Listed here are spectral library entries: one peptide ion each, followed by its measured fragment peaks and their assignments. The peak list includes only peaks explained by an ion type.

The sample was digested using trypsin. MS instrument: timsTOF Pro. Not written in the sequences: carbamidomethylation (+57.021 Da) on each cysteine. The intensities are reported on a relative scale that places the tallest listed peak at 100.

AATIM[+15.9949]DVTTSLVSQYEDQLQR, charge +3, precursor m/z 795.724
303.180	26	y2
339.202	9	b4-H2O
416.264	10	y3
486.228	11	b5-H2O
531.258	32	y8-H2O 2+
575.261	16	y9-NH3 2+
575.764	18	y9-NH3 2+ isotope
583.774	13	y9 2+
624.800	13	y10-NH3 2+
633.308	11	y10 2+
659.353	29	y5
700.335	13	b7-H2O
718.338	13	b7
770.369	13	y6-H2O
788.387	66	y6
801.382	9	b8-H2O
902.442	42	b9-H2O
920.440	13	b9
951.456	71	y7
989.459	68	b10-H2O
1007.473	11	b10
1079.508	22	y8
1102.539	44	b11-H2O
1166.545	100	y9
Posterior probability: 99%

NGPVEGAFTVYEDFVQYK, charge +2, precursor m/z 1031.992
269.127	11	b3
351.164	10	b4-NH3
368.195	13	b4
480.215	12	b5-NH3
497.236	100	b5
537.229	19	b6-NH3
537.313	12	y4
608.272	32	b7-NH3
625.294	23	b7
755.364	10	y12 2+
772.362	17	b8
799.406	36	y6
856.378	10	b9-NH3
873.421	17	b9
937.952	10	y16-NH3 2+
972.483	34	b10
1022.996	13	precursor-H2O 2+
1091.505	28	y8
1190.580	15	y9
1291.633	31	y10
1891.913	47	y16
Posterior probability: 99%